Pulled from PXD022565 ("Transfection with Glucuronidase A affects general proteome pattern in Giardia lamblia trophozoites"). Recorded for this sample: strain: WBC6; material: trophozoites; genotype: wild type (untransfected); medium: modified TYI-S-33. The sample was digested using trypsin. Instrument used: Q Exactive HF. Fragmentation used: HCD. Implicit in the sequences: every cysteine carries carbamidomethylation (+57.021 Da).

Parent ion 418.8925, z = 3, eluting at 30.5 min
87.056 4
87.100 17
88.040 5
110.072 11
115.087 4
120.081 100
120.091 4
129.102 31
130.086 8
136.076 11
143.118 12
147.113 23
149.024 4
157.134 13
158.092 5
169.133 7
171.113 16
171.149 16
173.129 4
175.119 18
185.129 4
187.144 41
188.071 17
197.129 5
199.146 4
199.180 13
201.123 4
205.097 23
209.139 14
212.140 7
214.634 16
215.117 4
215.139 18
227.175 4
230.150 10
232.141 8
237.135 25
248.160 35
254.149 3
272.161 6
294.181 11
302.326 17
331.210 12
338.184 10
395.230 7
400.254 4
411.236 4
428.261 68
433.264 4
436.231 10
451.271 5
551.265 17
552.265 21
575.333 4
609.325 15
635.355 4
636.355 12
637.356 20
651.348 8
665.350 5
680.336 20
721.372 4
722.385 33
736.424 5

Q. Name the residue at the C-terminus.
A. Residue: arginine (R).

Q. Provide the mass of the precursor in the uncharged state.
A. 1253.656 Da, calculated as (m/z − 1.00728) × 3.

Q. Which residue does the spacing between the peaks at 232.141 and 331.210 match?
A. The match is valine (V): gap 99.069, residue mass 99.068.

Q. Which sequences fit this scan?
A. HVTINDFPVGR
Match confidence: 99%

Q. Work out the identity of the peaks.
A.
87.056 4 imm N
87.100 17 n/a
88.040 5 imm D
110.072 11 imm H
115.087 4 n/a
120.081 100 imm F
120.091 4 n/a
129.102 31 n/a
130.086 8 n/a
136.076 11 n/a
143.118 12 n/a
147.113 23 n/a
149.024 4 n/a
157.134 13 n/a
158.092 5 y1-NH3
169.133 7 n/a
171.113 16 n/a
171.149 16 n/a
173.129 4 n/a
175.119 18 y1
185.129 4 n/a
187.144 41 n/a
188.071 17 n/a
197.129 5 n/a
199.146 4 n/a
199.180 13 n/a
201.123 4 n/a
205.097 23 n/a
209.139 14 a2
212.140 7 n/a
214.634 16 y4^2
215.117 4 y2-NH3
215.139 18 n/a
227.175 4 n/a
230.150 10 n/a
232.141 8 y2
237.135 25 b2
248.160 35 n/a
254.149 3 internal PVG
272.161 6 n/a
294.181 11 n/a
302.326 17 n/a
331.210 12 y3
338.184 10 b3
395.230 7 n/a
400.254 4 n/a
411.236 4 y4-NH3
428.261 68 y4
433.264 4 n/a
436.231 10 n/a
451.271 5 b4
551.265 17 n/a
552.265 21 n/a
575.333 4 y5
609.325 15 n/a
635.355 4 n/a
636.355 12 n/a
637.356 20 n/a
651.348 8 n/a
665.350 5 n/a
680.336 20 b6
721.372 4 n/a
722.385 33 n/a
736.424 5 n/a